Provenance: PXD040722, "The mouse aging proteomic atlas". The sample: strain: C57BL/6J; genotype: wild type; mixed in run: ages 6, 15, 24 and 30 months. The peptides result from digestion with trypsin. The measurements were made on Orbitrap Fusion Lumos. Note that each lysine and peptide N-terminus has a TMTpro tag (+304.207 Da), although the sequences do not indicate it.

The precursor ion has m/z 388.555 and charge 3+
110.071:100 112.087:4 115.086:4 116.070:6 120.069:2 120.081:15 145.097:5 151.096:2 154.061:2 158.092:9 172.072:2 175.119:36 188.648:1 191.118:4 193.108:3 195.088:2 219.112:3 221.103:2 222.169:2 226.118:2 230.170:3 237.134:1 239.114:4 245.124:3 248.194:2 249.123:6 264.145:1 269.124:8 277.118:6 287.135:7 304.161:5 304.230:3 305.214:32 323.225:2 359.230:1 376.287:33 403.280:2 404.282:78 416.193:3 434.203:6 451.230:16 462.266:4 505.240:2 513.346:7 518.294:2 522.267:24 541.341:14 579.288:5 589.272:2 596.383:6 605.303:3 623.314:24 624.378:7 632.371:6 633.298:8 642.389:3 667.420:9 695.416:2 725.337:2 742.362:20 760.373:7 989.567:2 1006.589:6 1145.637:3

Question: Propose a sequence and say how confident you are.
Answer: VHTAFER, almost certain, 99%

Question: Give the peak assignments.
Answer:
| m/z | ion |
|---|---|
| 110.071 | H immonium |
| 404.282 | b(1) |
| 175.119 | y(1) |
| 376.287 | a(1) |
| 305.214 | intact tag |
| 623.314 | y(5) |
| 522.267 | y(4) |
| 742.362 | y(6)-H2O |
| 451.230 | y(3) |
| 120.081 | F immonium |
| 541.341 | b(2) |
| 158.092 | y(1)-NH3 |
| 287.135 | y(2)-NH3 |
| 624.378 | b(3)-H2O |
| 760.373 | y(6) |
| 513.346 | a(2) |
| 434.203 | y(3)-NH3 |
| 277.118 | FE internal |
| 249.123 | FE-CO internal |
| 304.161 | y(2) |
| 191.118 | AF-CO internal |
| 112.087 | R-NH3 immonium |
| 239.114 | HT internal |
| 605.303 | y(5)-H2O |
| 642.389 | b(3) |
| 219.112 | AF internal |
| 695.416 | b(4)-H2O |
| 226.118 | y(3) 2+ |
| 505.240 | y(4)-NH3 |
| 221.103 | HT-H2O internal |

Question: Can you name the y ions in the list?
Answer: y1, y2, y3, y4, y5 and y6.